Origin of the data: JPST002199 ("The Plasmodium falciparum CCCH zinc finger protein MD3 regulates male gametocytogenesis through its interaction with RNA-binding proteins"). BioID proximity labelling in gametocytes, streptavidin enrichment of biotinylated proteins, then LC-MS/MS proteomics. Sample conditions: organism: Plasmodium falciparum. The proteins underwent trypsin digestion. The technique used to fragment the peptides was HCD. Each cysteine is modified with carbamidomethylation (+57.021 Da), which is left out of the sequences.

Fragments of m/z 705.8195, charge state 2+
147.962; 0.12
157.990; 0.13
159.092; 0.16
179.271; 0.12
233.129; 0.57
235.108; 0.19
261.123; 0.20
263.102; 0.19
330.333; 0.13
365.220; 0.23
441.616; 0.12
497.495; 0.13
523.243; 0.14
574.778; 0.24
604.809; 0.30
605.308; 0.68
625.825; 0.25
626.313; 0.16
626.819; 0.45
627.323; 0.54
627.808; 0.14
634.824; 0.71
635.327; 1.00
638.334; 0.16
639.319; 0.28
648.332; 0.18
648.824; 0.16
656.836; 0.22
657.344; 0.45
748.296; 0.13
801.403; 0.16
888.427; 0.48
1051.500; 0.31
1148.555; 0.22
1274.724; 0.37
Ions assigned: 159.092 -> immonium W; 235.108 -> a2+; 263.102 -> b2+; 365.220 -> y3+; 574.778 -> y9++; 638.334 -> y5+; 801.403 -> y6+; 888.427 -> y7+; 1051.500 -> y8+; 1148.555 -> y9+
Candidate peptides:
#1 FDPYSYSWFAK | 0.99
Modifications: none
Elemental formula: C71H87N13O18
Matched intensity: 24%
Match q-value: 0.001
Measured neutral mass: 1409.624 Da
Order taken from the database: F1-D2, S7-W8, F9-K11